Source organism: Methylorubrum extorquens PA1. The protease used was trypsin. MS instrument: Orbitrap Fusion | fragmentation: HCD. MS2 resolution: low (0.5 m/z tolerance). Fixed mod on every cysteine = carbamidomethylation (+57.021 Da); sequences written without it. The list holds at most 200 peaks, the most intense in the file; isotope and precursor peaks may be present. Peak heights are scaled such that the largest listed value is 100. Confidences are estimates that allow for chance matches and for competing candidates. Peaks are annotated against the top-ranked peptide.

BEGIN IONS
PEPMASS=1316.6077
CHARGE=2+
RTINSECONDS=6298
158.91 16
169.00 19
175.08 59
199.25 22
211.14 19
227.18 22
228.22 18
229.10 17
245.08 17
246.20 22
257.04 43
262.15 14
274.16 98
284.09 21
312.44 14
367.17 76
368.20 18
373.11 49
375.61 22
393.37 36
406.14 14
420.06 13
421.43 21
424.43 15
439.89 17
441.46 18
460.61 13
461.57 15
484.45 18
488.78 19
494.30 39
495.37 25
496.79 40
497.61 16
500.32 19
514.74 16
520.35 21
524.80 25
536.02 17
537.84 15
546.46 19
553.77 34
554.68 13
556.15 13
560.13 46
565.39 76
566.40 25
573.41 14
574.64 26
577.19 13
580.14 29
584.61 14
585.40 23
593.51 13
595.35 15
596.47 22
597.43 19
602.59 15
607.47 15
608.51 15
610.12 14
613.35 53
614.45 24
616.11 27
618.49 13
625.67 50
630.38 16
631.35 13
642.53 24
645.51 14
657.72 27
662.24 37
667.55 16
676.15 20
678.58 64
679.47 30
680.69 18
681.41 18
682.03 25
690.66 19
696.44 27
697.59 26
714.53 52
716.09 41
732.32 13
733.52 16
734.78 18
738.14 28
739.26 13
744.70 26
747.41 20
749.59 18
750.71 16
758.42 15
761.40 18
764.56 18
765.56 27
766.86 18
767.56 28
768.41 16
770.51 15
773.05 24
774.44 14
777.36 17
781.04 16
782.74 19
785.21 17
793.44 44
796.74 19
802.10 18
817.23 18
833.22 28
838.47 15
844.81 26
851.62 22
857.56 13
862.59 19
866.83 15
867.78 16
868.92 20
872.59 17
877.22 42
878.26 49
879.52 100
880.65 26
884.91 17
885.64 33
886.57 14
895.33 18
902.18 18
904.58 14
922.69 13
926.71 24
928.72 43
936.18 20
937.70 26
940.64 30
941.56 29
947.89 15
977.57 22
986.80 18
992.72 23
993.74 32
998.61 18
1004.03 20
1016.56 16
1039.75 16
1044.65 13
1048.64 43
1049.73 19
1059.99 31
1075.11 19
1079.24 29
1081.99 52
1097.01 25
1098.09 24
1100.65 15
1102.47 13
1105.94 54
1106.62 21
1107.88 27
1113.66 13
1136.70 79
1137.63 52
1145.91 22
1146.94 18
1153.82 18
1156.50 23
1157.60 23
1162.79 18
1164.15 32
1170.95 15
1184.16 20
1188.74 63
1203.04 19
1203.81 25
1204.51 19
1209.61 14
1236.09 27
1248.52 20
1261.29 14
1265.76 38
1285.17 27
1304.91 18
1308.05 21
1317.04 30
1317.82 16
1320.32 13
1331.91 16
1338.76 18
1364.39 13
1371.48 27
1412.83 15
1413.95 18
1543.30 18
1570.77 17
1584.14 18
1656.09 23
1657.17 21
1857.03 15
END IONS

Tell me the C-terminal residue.
R (arginine).

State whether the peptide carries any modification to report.
Yes, it has oxidation on M5.

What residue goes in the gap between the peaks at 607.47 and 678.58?
The two peaks differ by 71.11; this matches alanine (A), residue mass 71.04.

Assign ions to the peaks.
175.08,y1+ +R
274.16,y2+ +V
421.43,y3+ +F
607.47,y5+ +AD
678.58,y6+ +A
793.44,y7+ +D
940.64,y8+ +F
1136.70,y10+ +PV
1265.76,y11+ +E
1412.83,y12+ +F
928.72,y16++
630.38,b6+
777.36,b7+ +F
977.57,b9+ +TV
613.35,b6-NH3+
878.26,b8+ or y15++
614.45,b6-NH3+ isotope
679.47,y6+ isotope
1137.63,y10+ isotope

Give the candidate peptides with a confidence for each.
AGEPM(ox)QFTVNEFEPVFDAADFVR - very high, 99%

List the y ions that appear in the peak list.
y1, y2, y3, y5, y6, y7, y8, y10, y11, y12 and y16.

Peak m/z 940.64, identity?
Peak at m/z 940.64, assigned y8+: the last 8 residues (FDAADFVR), charge 1+.